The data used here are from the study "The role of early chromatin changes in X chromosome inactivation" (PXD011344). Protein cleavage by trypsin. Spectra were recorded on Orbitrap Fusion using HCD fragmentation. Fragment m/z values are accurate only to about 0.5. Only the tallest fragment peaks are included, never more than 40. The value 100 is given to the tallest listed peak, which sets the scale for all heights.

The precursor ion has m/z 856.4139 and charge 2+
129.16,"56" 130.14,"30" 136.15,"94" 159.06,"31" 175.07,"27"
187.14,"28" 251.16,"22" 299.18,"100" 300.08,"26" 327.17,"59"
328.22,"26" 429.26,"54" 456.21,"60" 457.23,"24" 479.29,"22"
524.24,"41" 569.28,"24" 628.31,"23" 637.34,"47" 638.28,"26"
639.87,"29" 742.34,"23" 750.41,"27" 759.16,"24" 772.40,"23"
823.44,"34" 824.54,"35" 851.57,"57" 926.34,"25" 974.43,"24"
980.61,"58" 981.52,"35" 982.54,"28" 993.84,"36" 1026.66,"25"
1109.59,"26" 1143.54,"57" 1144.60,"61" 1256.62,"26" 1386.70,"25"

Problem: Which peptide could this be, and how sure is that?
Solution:
1) YYELYETIGTGGFAK, 99%

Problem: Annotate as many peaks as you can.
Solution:
  479.29 y5
  637.34 y7
  750.41 y8
  851.57 y9
  980.61 y10
  1143.54 y11
  1256.62 y12
  327.17 b2
  456.21 b3
  569.28 b4
  129.16 y1-18
  299.18 a2
  457.23 b3 13C
  981.52 y10 13C

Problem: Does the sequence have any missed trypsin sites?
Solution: No site was missed.